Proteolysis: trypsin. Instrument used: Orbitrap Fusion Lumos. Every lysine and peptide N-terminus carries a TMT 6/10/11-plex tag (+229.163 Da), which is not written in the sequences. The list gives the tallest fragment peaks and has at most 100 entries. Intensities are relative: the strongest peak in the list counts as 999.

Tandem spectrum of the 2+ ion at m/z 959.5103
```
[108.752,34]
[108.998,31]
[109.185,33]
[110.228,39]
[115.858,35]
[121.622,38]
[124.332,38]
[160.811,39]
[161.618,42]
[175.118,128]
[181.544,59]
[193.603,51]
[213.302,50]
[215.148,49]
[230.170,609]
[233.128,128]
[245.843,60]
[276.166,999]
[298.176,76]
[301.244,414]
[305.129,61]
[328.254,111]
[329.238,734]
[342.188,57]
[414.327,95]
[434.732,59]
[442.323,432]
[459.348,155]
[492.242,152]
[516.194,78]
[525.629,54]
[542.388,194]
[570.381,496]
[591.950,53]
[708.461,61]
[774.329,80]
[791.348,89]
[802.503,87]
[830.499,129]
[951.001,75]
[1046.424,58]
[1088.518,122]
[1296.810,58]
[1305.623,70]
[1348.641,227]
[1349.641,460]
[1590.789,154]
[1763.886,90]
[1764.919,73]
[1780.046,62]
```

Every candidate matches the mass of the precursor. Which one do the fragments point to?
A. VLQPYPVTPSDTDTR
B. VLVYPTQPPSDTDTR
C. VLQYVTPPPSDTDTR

Best fit: A
Series b and y, matched ions: 10 for A, 6 for B and 8 for C.

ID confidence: 0.99
Explained peaks:
276.166  y2
329.238  b1
230.170  whole tag
570.381  b3
442.323  b2
301.244  a1
1348.641  y12
542.388  a3
492.242  y4
830.499  b5
175.118  y1
1088.518  y10
414.327  a2
791.348  y7
802.503  a5
774.329  y7-NH3
516.194  int. PSDTD
298.176  int. PVT
951.001  precursor-NH3++